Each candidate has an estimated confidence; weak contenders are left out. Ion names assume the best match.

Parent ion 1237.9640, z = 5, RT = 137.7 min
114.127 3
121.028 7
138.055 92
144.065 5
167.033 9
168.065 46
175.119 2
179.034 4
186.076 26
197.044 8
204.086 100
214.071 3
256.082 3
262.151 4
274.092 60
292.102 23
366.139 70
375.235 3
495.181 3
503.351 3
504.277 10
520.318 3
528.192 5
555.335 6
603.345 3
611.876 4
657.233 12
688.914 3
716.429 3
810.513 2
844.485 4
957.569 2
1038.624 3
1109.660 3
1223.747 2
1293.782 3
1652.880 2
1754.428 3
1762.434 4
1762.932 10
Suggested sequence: not identified
Neutral mass: 6184.784 Da

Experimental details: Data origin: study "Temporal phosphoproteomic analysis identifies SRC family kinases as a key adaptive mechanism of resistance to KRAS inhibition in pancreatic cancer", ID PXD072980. This one is from Homo sapiens. Sample conditions: strain: SW1990; material: pancreatic cancer cells. enzyme=trypsin. Mass spectrometer Orbitrap Exploris 480, fragmentation HCD.